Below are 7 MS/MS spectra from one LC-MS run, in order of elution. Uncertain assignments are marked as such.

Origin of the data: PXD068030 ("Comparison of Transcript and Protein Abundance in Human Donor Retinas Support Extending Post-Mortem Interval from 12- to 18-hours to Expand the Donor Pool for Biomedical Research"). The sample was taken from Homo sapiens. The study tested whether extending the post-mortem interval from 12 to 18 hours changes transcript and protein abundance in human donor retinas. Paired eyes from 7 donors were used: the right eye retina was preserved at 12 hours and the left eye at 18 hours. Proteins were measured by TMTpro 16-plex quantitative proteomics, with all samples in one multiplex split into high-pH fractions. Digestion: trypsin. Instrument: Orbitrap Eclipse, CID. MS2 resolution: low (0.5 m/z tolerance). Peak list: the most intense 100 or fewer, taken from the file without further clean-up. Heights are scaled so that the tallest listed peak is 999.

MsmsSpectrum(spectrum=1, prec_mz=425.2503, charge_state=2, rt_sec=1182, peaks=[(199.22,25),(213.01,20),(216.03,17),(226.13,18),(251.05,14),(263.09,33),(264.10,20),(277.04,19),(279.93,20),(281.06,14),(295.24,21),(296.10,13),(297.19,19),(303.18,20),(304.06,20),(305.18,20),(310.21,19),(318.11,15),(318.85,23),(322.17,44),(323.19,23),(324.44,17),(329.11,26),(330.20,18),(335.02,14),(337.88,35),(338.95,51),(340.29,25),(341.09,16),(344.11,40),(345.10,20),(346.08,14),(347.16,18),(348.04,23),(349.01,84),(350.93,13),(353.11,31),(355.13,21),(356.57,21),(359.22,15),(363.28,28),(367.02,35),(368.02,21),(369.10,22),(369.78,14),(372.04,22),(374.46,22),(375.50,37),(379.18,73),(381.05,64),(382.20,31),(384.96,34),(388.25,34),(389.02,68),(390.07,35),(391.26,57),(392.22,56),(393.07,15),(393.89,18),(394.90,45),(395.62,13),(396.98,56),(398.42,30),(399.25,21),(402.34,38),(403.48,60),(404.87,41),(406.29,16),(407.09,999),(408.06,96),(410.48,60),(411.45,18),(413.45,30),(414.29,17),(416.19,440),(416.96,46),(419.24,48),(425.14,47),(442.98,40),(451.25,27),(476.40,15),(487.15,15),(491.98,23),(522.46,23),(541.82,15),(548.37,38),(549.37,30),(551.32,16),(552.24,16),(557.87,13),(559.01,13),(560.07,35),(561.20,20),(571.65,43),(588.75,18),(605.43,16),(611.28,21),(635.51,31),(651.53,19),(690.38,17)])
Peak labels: none
Shortlist: unidentified

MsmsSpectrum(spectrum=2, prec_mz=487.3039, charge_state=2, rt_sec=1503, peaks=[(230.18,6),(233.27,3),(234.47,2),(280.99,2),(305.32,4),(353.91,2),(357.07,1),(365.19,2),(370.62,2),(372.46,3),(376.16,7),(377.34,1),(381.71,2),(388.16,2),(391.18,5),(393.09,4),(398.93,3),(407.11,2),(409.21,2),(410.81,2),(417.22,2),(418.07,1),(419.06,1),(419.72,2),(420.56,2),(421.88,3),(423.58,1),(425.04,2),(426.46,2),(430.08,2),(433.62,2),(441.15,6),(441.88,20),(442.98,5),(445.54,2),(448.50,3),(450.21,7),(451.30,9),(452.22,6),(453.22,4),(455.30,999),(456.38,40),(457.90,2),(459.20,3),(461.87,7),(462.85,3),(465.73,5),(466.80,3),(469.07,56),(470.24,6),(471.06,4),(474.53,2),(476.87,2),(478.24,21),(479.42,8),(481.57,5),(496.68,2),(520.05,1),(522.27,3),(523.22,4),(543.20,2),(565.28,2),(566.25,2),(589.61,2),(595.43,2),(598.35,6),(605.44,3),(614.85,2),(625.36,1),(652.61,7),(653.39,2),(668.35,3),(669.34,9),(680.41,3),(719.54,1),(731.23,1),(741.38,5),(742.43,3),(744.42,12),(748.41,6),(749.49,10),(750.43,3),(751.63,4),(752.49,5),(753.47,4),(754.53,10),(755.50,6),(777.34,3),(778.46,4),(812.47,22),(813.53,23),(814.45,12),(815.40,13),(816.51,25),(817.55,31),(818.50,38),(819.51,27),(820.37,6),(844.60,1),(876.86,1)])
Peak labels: none
Shortlist: none found

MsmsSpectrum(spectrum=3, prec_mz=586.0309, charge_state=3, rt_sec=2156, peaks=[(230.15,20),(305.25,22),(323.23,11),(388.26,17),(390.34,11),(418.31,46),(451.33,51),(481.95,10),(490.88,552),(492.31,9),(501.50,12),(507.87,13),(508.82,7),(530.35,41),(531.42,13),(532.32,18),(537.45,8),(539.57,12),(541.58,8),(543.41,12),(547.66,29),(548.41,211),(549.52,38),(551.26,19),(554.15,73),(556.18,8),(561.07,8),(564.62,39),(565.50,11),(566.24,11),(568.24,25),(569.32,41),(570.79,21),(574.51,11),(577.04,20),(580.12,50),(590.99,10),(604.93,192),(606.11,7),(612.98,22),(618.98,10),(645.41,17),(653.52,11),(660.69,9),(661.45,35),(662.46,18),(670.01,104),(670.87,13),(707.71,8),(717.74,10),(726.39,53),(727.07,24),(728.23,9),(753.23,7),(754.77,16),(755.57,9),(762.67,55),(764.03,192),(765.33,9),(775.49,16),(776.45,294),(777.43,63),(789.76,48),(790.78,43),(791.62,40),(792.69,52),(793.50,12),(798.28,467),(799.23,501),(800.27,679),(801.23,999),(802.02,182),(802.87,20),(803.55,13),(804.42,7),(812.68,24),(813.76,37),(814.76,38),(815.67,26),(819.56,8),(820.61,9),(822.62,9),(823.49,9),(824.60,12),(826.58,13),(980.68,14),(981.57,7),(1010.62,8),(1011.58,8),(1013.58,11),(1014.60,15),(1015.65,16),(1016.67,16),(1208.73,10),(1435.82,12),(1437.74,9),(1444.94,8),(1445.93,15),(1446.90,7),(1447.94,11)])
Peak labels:
ion	m/z
y1	451.33
y2	548.41
y3++	490.88
y5++	612.98
y6++	670.01
b1	418.31
b3	661.45
b4	776.45
b5++	604.93
y2-H2O	530.35
prec-H2O+++	580.12
y2-H2O isotope	531.42
y2 isotope	549.52
b3 isotope	662.46
b4 isotope	777.43
Shortlist:
1) [TMTpro]-LNEDK[TMTpro]PK[TMTpro] 90%
Monoisotopic mass: 1755.0712 Da
Precursor error: -0.2 ppm

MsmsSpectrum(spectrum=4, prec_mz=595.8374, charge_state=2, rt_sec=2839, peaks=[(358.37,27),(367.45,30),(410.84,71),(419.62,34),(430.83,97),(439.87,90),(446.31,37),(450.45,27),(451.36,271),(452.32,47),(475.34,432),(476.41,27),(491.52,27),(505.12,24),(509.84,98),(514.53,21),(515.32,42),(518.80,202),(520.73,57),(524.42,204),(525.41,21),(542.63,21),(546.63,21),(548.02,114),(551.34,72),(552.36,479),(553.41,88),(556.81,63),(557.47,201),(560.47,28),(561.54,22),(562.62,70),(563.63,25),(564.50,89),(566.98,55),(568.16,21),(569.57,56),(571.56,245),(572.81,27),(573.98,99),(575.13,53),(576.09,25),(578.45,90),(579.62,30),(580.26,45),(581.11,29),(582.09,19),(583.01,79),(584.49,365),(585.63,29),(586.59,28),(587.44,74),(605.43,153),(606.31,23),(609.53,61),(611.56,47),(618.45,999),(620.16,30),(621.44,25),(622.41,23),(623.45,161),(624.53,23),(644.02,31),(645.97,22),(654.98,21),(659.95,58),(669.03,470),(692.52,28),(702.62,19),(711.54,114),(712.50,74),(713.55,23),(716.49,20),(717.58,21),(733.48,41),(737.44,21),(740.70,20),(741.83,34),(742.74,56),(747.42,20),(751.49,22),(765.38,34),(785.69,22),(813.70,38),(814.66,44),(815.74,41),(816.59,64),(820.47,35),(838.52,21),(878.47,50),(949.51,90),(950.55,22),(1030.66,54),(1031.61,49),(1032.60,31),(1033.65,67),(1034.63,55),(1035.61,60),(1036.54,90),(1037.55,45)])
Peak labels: none
Shortlist: no reliable match

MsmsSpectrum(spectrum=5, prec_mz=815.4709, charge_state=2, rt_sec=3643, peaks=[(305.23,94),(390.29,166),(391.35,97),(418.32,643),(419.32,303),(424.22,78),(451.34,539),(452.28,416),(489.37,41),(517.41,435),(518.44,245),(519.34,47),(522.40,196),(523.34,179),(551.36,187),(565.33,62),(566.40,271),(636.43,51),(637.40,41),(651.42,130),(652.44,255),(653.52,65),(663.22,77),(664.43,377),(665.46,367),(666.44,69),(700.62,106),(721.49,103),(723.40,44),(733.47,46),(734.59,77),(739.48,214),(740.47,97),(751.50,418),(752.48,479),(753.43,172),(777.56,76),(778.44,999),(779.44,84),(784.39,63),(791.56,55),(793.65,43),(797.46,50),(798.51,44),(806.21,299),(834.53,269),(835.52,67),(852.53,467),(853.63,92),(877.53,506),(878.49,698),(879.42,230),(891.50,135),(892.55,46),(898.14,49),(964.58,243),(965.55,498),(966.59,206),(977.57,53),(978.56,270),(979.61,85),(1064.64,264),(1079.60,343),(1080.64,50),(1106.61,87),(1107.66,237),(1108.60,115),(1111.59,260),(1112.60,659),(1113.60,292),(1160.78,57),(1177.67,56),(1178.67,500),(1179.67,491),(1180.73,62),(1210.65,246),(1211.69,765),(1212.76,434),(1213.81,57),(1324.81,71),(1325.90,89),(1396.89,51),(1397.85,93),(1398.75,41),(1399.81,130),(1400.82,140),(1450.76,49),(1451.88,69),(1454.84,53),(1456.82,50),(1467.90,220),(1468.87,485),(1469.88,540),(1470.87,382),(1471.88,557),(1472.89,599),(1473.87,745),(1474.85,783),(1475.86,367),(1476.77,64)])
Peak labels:
ion	m/z
y1	451.34
y4	778.44
y5	877.53
y6	964.58
y7	1111.59
y8	1210.65
b2	519.34
b3	666.44
b4	753.43
b5	852.53
b5-H2O	834.53
b7-H2O	1064.64
y4 isotope	779.44
b5-H2O isotope	835.52
b5 isotope	853.63
Shortlist:
1) [TMTpro]-DVFSVETPK[TMTpro] 70%

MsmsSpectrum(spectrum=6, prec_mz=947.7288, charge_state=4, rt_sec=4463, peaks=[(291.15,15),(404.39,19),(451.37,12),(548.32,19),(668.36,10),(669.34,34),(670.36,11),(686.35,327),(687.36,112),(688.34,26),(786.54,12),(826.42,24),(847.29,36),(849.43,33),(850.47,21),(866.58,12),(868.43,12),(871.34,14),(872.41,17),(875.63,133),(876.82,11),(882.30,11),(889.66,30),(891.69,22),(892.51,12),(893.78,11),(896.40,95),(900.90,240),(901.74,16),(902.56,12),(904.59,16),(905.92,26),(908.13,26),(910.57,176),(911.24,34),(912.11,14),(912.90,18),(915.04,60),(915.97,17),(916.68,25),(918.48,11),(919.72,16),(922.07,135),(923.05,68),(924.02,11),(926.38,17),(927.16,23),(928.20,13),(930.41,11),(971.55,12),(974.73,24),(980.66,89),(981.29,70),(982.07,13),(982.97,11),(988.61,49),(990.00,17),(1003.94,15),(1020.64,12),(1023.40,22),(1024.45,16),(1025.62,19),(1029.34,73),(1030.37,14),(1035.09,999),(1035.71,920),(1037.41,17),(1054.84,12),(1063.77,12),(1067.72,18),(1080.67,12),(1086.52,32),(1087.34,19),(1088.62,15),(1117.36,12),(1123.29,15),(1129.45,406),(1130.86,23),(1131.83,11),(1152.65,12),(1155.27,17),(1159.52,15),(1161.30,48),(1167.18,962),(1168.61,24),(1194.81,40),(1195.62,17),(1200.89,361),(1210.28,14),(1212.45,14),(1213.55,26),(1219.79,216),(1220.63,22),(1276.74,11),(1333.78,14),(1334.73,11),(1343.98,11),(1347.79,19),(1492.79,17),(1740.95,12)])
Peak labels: none
Shortlist: not identified

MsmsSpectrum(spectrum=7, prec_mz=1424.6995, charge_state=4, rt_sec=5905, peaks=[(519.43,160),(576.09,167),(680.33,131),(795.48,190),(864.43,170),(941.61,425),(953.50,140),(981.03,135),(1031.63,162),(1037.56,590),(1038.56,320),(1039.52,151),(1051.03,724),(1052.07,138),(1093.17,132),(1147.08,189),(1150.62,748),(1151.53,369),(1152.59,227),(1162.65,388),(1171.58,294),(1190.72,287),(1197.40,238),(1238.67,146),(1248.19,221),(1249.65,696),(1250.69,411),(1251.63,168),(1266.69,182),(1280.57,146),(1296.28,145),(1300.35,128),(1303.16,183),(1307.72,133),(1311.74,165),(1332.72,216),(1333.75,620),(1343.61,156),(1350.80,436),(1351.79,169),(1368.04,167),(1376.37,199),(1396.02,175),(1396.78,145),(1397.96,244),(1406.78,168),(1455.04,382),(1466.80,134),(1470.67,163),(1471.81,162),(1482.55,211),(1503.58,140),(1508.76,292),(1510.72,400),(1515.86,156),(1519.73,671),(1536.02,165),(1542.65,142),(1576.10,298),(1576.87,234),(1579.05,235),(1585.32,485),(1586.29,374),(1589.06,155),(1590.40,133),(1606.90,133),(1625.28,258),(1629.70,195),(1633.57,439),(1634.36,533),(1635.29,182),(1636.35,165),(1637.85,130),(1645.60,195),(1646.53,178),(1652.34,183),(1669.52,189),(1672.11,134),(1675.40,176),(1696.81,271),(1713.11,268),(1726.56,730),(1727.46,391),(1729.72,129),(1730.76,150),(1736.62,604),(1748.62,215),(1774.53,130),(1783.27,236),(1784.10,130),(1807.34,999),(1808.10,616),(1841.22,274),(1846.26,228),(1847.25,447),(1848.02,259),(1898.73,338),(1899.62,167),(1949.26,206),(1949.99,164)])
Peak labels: none
Shortlist: no confident match